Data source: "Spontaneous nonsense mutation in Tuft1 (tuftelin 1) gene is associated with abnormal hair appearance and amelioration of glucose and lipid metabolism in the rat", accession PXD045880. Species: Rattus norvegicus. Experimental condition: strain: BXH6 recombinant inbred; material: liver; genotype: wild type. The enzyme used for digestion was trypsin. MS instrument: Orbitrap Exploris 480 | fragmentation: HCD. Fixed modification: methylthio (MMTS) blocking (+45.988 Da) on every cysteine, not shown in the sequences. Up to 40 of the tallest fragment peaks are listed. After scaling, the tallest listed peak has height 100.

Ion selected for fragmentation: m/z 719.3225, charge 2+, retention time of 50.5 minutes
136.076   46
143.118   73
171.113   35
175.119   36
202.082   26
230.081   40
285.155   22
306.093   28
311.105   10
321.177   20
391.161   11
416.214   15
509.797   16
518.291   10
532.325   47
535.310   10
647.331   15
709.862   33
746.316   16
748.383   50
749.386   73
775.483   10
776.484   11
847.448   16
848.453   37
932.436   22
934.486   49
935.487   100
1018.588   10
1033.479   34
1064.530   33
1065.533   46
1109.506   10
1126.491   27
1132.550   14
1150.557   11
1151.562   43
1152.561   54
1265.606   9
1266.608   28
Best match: GCVVTSVESNPDGK
Probability correct: 90%
PTMs: only the fixed ones | Intensity explained: 10% | Cleavages seen: 4 of 13 | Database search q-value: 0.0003 | Protein: Pleckstrin (Plek, Q4KM33) | Organism: Rattus norvegicus | Observed mass: 1436.630 Da
Marked peaks: {"y10": 1033.479, "b3": 306.093, "y9": 932.436, "y4": 416.214, "y11": 1132.550}
Apparently also in the isolation window: GLNSESVTEETLR (2+, m/z 717.86): b2 171.113, y1 175.119, b3 285.155, y4 518.291, y5 647.331, y6 748.383, y7 847.448, y8 934.486, y10 1150.557